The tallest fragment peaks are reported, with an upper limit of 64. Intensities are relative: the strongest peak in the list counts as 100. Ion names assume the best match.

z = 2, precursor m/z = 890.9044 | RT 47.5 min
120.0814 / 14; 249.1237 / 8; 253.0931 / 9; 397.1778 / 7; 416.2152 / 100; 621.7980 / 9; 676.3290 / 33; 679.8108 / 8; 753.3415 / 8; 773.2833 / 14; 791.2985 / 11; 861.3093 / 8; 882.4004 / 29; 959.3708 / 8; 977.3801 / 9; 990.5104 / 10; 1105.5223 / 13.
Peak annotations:
y4	416.2152
y6	676.3290
y8	990.5104
y9	1105.5223
y10++	621.7980
b6	791.2985
b7	977.3801
b6-H2O	773.2833
b7-H2O	959.3708
a2	249.1237
parent-NH3++	882.4004
DH internal	253.0931
immonium F	120.0814
Peptide call: EFFDHDWKPYPGDK
Match confidence: 0.90
Mods: none
Chemical formula: C85H109N19O24
Precursor error: +2.8 ppm
Matched intensity: 90%
Bonds covered: 6 of 13
Order not shown by the fragments: E1-D4, P9-Y10, P11-K14

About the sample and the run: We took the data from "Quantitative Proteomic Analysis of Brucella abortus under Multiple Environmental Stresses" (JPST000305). The sample was prepared from Brucella abortus. Cells were washed, sonicated in lysis buffer, then proteins were reduced, alkylated and trypsin-digested in solution. Nano-LC C18, 195 min gradient, Q Exactive HF, data-dependent top-15 HCD, label-free quantification with Proteome Discoverer/SEQUEST. Conditions of this sample: strain: 104-M; material: cells. enzyme=trypsin.